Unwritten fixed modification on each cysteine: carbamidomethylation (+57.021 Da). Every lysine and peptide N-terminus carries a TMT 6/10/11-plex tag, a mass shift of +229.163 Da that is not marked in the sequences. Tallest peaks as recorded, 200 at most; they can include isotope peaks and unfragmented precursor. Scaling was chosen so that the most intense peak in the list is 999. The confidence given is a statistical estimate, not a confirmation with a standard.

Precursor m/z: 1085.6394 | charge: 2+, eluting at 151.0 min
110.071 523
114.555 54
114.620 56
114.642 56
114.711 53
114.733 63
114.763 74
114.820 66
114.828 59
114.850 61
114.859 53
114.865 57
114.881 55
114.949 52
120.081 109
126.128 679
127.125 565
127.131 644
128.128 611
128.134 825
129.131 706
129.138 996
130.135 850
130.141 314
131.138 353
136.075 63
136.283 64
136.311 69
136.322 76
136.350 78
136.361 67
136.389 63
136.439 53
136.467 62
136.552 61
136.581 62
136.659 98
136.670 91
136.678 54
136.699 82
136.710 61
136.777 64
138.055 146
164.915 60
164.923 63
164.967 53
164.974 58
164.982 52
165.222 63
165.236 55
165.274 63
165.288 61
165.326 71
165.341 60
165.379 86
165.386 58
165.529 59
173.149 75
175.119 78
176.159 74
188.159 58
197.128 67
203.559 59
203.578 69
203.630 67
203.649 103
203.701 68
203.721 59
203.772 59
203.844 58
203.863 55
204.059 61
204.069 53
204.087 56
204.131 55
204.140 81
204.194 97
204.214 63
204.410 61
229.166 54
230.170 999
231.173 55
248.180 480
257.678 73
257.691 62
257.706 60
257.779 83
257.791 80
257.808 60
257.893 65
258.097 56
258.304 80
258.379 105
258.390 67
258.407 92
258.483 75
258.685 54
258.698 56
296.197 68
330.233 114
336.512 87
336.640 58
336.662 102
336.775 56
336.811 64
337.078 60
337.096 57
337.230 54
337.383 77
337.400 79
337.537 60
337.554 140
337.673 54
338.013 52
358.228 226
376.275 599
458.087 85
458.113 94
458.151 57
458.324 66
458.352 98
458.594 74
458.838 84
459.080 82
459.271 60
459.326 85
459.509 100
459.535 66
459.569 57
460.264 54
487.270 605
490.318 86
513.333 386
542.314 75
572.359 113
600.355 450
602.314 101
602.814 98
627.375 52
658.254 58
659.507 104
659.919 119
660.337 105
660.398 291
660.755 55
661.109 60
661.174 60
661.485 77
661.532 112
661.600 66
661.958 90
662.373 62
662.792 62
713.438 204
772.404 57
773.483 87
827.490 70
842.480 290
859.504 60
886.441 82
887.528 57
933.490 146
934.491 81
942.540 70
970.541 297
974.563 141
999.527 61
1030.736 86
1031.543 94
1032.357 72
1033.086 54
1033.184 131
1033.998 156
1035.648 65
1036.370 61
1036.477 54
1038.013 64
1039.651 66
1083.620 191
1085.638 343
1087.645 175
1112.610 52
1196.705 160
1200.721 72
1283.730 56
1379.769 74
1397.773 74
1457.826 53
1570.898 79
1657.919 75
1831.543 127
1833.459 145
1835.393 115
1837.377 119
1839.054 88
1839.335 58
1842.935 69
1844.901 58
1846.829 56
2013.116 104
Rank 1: QEIIEQLLSNIFHK
Estimated probability: 0.99
Also possible: none found
Formula: C94[13C]8H166N22[15N]2O27
Bond coverage: 13 of 13
Protein: Serine/threonine-protein phosphatase 6 regulatory subunit 3 (Ppp6r3, Q922D4)
Protein positions: 245-258
Species: Mus musculus
Order taken from the database: none
Matched peaks: 110.071 = imm H | 120.081 = imm F | 126.128 = tag reporter | 127.125 = tag reporter | 127.131 = tag reporter | 128.128 = tag reporter | 128.134 = tag reporter | 129.131 = tag reporter | 129.138 = tag reporter | 130.135 = tag reporter | 130.141 = tag reporter | 131.138 = tag reporter | 230.170 = tag ion | 231.173 = tag ion 13C | 330.233 = a1 | 358.228 = b1 | 376.275 = y1 | 459.271 = a2 | 487.270 = b2 | 513.333 = y2 | 572.359 = a3 | 600.355 = b3 | 660.398 = y3 | 713.438 = b4 | 773.483 = y4 | 842.480 = b5 | 887.528 = y5 | 942.540 = a6 | 970.541 = b6 | 974.563 = y6 | 1083.620 = b7 | 1085.638 = precursor^2 | 1087.645 = y7 | 1196.705 = b8 | 1200.721 = y8 | 1283.730 = b9 | 1379.769 = b10-18 | 1397.773 = b10 | 1457.826 = y10 | 1570.898 = y11 | 1657.919 = b12

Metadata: Taxonomy: Mus musculus. Experimental condition: material: primary lung fibroblasts; tmt channels: control, hypoosmotic, hyperosmotic, low temperature, high temperature (duplicates) mixed in one run. Enzyme: trypsin. The fragmentation method was HCD, and the measurements were made on Q Exactive.